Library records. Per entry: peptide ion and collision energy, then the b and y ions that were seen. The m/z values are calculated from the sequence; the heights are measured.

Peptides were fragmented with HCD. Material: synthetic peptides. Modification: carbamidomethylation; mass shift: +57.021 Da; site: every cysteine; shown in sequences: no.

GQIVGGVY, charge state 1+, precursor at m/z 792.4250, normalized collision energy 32
182.081 60 y1
186.087 999 b2
281.150 40 y2
299.171 869 b3
395.193 30 y4
398.240 60 b4
494.261 60 y5
512.283 170 b6
611.351 50 b7

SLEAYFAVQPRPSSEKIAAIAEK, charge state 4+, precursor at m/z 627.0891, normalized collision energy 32
147.113 200 y1
201.123 869 b2
276.155 50 y2
330.166 280 b3
347.193 150 y3
401.203 130 b4
422.269 30 y8^2+
460.277 60 y4
499.619 20 y14^3+
531.314 100 y5
575.328 160 y16^3+
599.007 210 y17^3+
602.351 230 y6
622.348 30 y12^2+
648.030 400 y18^3+
700.399 30 y13^2+
702.385 190 y19^3+
715.435 140 y7
726.064 50 y20^3+
748.925 949 y14^2+
812.954 649 y15^2+
843.530 30 y8
862.489 759 y16^2+
898.007 999 y17^2+
952.499 40 b17^2+
971.541 819 y18^2+
1053.073 150 y19^2+
1088.592 30 y20^2+
1243.689 30 y12

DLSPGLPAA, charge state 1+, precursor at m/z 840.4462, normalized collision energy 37
161.092 60 y2
229.118 140 b2
258.145 999 y3
316.150 140 b3
371.229 50 y4
470.225 100 b5
525.303 90 y6
583.309 20 b6

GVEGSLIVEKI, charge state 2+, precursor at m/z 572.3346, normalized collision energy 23
132.102 80 y1
157.097 749 b2
260.197 360 y2
286.140 190 b3
343.161 50 b4
389.239 320 y3
430.193 70 b5
488.308 619 y4
494.290 360 y9^2+
506.787 110 b10^2+
543.277 140 b6
543.824 30 y10^2+
601.392 330 y5
656.361 200 b7
714.476 180 y6
755.430 140 b8
801.508 180 y7
858.529 799 y8
884.472 200 b9
987.572 999 y9
1012.567 70 b10

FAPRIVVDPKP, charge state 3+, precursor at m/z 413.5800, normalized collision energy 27
116.071 450 y1
219.113 440 b2
236.637 20 b4^2+
244.166 100 y2
293.179 20 b5^2+
341.218 999 y3
342.713 30 b6^2+
456.245 30 y4
462.287 30 y8^2+
472.267 30 b4
510.814 210 y9^2+
546.332 50 y10^2+
555.314 30 y5
585.351 50 b5
684.419 80 b6
783.488 30 b7
898.515 130 b8

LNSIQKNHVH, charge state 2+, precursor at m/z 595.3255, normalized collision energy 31
156.077 999 y1
228.134 60 b2
255.145 40 y2
315.166 70 b3
392.204 20 y3
468.257 20 b8^2+
481.762 50 y8^2+
506.247 30 y4
538.783 70 y9^2+
634.342 30 y5
762.401 70 y6
875.485 20 y7
935.506 30 b8
962.517 50 y8
1034.574 90 b9

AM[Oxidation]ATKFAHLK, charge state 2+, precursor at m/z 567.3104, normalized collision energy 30
147.113 629 y1
219.080 490 b2
260.197 480 y2
290.117 250 b3
391.165 70 b4
397.256 140 y3
422.756 70 y7^2+
437.716 529 b8^2+
458.274 300 y8^2+
468.293 170 y4
494.258 280 b9^2+
519.260 50 b5
531.792 410 y9^2+
615.361 430 y5
737.365 130 b7
743.456 410 y6
844.504 589 y7
874.424 320 b8
915.541 999 y8
987.508 240 b9

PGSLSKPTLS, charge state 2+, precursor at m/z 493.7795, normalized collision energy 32
106.050 204 y1
155.081 999 b2
219.134 204 y2
242.114 888 b3
355.198 314 b4
384.716 92 b8^2+
417.234 870 y4
441.258 148 b9^2+
442.230 166 b5
545.329 314 y5
570.325 389 b6
632.361 462 y6
745.445 111 y7
768.425 185 b8
832.477 351 y8
881.509 92 b9
889.499 833 y9

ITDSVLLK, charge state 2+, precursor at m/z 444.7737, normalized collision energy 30
147.113 100 y1
215.139 170 b2
260.197 180 y2
330.166 20 b3
373.281 150 y3
472.349 40 y4
516.266 100 b5
559.381 180 y5
629.350 30 b6
674.408 599 y6
775.456 999 y7

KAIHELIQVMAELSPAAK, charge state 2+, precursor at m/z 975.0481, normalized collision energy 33
147.113 341 y1
200.139 177 b2
218.150 329 y2
289.187 63 y3
313.223 89 b3
386.240 999 y4
450.282 278 b4
473.272 341 y5
516.814 89 b9^2+
579.325 190 b5
586.356 152 y6
617.852 51 b11^2+
682.374 76 b12^2+
692.409 177 b6
715.398 101 y7
786.436 101 y8
805.493 202 b7
818.940 76 y15^2+
917.476 152 y9
933.552 126 b8
1016.544 114 y10
1032.620 114 b9
1144.603 126 y11
1234.698 63 b11
1257.687 76 y12
1363.740 76 b12
1476.824 114 b13

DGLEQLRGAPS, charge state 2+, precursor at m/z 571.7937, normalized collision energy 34
106.050 60 y1
173.056 50 b2
203.103 999 y2
244.135 20 y5^2+
286.140 80 b3
415.182 60 b4
435.227 40 b8^2+
470.746 30 b9^2+
487.262 140 y5
519.272 30 b10^2+
600.346 190 y6
728.405 350 y7
812.426 60 b7
857.448 410 y8
869.448 50 b8
940.485 589 b9
1027.553 30 y10

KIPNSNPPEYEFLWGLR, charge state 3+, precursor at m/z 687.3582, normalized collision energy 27
175.119 110 y1
242.186 130 b2
266.156 20 y4^2+
288.203 70 y2
322.698 50 y5^2+
327.682 30 b6^2+
345.224 450 y3
376.208 70 b7^2+
396.232 30 y6^2+
424.735 20 b8^2+
453.282 20 b4
489.256 60 b9^2+
531.304 999 y4
540.314 20 b5
542.285 30 y8^2+
570.788 80 b10^2+
635.309 150 b11^2+
644.388 480 y5
654.357 420 b6
703.859 759 y11^2+
708.843 120 b12^2+
751.410 50 b7
765.385 60 b13^2+
791.456 599 y6
848.462 20 b8
858.425 40 b14^2+
886.936 10 b15^2+
909.944 110 y15^2+
920.499 280 y7
943.478 10 b16^2+
977.505 250 b9
1083.562 220 y8
1140.568 70 b10
1212.605 80 y9
1269.611 170 b11
1309.658 120 y10
1406.710 40 y11
1416.679 70 b12
1529.763 30 b13